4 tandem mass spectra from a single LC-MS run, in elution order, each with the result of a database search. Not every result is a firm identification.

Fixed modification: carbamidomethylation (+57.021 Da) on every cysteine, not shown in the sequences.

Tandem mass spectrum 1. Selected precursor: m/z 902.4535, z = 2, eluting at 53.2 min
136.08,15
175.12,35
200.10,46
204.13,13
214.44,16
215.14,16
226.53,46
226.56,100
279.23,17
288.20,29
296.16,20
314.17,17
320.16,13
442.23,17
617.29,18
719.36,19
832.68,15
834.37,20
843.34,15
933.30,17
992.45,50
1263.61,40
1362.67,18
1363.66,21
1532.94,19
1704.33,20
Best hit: EIAQVGTISAN[+0.9840]GDETIGK, probable
Elemental formula: C75H126N20O31
Backbone bonds with an ion: 6 of 17
Residues the ladder does not order: E1-A3, G6-I8, S9-N11, G12-I16, G17-K18
Peak labels:
136.08,15 ?
175.12,35 ?
200.10,46 ?
204.13,13 y2
214.44,16 ?
215.14,16 a2
226.53,46 ?
226.56,100 ?
279.23,17 ?
288.20,29 ?
296.16,20 b3-H2O
314.17,17 b3
320.16,13 ?
442.23,17 b4
617.29,18 ?
719.36,19 y7
832.68,15 ?
834.37,20 ?
843.34,15 ?
933.30,17 ?
992.45,50 y10
1263.61,40 y13
1362.67,18 y14
1363.66,21 ?
1532.94,19 ?
1704.33,20 ?

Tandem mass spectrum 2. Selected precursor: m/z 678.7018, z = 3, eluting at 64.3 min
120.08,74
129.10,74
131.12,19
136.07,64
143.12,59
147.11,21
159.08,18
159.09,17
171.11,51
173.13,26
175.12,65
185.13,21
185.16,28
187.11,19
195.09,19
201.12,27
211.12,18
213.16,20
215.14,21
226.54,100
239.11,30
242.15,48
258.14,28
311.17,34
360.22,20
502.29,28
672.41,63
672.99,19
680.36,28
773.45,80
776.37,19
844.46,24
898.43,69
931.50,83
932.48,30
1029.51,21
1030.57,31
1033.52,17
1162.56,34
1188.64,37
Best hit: LQVE[+14.0157]HPVSEEVTGIDLVR, unlikely; else LQVEHPVSE[+14.0157]EVTGIDLVR, unlikely
Peak labels, taking the likeliest candidate:
120.08,74 ?
129.10,74 ?
131.12,19 ?
136.07,64 ?
143.12,59 ?
147.11,21 ?
159.08,18 ?
159.09,17 ?
171.11,51 ?
173.13,26 ?
175.12,65 y1
185.13,21 ?
185.16,28 ?
187.11,19 ?
195.09,19 ?
201.12,27 ?
211.12,18 ?
213.16,20 ?
215.14,21 ?
226.54,100 ?
239.11,30 ?
242.15,48 b2
258.14,28 VTG internal
311.17,34 b5²⁺
360.22,20 ?
502.29,28 y4
672.41,63 y6
672.99,19 ?
680.36,28 ?
773.45,80 y7
776.37,19 ?
844.46,24 ?
898.43,69 ?
931.50,83 ?
932.48,30 ?
1029.51,21 ?
1030.57,31 ?
1033.52,17 b9
1162.56,34 b10
1188.64,37 ?

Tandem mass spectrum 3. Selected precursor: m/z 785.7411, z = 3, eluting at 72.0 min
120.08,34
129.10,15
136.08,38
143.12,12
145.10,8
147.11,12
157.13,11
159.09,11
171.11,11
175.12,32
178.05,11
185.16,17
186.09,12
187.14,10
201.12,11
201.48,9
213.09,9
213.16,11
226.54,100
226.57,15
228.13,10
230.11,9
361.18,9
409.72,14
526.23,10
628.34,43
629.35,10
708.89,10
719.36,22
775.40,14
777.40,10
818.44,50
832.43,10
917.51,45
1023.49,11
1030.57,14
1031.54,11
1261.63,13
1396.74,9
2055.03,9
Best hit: unassigned

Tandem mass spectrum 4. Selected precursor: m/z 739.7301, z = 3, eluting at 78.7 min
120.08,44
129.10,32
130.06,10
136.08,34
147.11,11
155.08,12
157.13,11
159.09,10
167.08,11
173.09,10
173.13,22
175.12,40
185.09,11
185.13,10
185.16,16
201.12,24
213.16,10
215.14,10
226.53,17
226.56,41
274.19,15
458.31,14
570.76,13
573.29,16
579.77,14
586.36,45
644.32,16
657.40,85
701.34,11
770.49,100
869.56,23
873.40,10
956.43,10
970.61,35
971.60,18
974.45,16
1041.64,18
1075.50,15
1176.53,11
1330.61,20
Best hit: not identified

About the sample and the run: Recorded for this sample: material: tomb wall material. Protease for the digest: trypsin. The peptides were measured on Orbitrap Exploris 480.